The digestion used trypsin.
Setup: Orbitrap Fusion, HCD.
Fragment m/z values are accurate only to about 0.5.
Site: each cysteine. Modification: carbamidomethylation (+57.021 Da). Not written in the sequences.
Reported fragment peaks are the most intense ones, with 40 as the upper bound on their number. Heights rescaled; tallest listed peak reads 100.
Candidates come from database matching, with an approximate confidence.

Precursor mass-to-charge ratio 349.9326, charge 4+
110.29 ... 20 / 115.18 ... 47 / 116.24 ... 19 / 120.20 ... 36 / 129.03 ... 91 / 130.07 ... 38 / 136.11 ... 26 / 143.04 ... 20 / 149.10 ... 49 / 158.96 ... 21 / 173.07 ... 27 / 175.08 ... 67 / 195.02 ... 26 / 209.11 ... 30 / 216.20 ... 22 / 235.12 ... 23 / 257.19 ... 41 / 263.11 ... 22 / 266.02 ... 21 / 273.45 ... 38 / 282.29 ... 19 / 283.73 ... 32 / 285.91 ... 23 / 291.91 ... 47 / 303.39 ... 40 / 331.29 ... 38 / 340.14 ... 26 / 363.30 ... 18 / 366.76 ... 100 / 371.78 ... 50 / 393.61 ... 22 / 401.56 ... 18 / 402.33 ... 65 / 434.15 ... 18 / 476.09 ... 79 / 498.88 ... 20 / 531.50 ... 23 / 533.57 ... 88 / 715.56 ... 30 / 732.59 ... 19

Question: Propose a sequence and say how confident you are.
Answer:
1) AAAAHGWSNEVKR - 99%

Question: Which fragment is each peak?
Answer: y6 2+ = 366.76, y1 = 175.08, y3 = 402.33, y9 3+ = 371.78, a2 = 115.18, y2 = 303.39, y4 = 531.50, W immonium = 158.96, b2 = 143.04, H immonium = 110.29, y6 = 732.59, b9 2+ = 434.15

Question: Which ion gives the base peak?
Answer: The ion y6 2+ gives the peak at m/z 366.76; it corresponds to the last 6 residues (SNEVKR), charge 2+.